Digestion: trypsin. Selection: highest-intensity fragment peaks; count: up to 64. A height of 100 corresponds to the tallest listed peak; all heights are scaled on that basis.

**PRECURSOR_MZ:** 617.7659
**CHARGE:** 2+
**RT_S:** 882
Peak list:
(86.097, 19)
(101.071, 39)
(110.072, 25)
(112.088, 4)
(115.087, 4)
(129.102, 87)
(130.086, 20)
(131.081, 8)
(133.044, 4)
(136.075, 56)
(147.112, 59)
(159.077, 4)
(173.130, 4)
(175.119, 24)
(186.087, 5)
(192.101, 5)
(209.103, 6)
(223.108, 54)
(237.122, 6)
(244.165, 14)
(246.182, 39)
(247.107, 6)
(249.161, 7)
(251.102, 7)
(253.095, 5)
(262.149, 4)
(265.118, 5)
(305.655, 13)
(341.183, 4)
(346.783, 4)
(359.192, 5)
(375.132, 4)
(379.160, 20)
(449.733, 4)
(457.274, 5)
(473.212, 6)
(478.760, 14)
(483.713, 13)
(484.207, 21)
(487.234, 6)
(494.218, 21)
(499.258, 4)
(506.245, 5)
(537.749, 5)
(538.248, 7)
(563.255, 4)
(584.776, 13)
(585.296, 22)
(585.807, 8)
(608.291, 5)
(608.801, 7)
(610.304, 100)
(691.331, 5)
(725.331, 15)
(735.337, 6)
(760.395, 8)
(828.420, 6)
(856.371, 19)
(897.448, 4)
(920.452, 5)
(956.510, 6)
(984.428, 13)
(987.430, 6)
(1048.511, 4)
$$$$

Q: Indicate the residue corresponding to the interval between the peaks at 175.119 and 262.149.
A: Spacing 87.030 -> serine (S), residue mass 87.032.

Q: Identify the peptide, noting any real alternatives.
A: SYQMDPHNSR
Certainty: secure, 99%

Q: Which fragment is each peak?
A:
ion	m/z
imm Q	101.071
imm H	110.072
imm R-NH3	112.088
imm Y	136.075
y1	175.119
a2	223.108
b2	251.102
y2	262.149
y5++	305.655
internal QMD	375.132
b3	379.160
y8-H2O++	483.713
y8-NH3++	484.207
y5	610.304
y6	725.331
y7	856.371
y8	984.428

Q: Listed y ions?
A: y1, y2, y5, y6, y7 and y8.